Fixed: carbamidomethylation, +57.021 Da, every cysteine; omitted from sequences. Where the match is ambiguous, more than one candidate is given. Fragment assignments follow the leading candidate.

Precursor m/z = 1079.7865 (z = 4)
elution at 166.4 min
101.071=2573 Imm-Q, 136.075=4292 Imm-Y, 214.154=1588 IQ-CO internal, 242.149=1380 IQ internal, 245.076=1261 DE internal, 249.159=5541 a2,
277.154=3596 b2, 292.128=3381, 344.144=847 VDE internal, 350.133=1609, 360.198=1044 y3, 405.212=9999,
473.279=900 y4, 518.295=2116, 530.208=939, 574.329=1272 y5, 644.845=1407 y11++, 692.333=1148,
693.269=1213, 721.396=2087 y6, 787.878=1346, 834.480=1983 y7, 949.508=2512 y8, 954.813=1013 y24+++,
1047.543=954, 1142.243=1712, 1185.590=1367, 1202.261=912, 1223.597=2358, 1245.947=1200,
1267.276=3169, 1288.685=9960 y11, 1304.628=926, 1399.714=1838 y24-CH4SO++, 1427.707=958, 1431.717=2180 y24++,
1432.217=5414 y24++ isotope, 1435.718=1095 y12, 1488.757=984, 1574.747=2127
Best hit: IYELMNAVDEYIPEPVRETDKDFLM[Oxidation]PIEDIFTIQGR (probable)
Chemical formula: C194H299N45O62S2
Share of listed intensity explained: 58%
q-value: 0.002
Order not shown by the fragments: I1-Y2, E3-I12, P13-L24, P26-E28, Q34-R36

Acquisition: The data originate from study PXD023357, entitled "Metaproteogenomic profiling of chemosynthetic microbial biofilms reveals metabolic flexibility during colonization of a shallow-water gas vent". Recorded for this sample: organism: microbial mat metagenome (Epsilon- and Gammaproteobacteria); material: filamentous microbial biofilm; setting: shallow-water marine gas vent, about 3 m depth; extract: total protein, Laemmli buffer and urea, in-gel trypsin digest; method: label-free nanoLC-MS/MS, C18, Q Exactive HF, data-dependent acquisition. Peptides were generated by digestion with trypsin.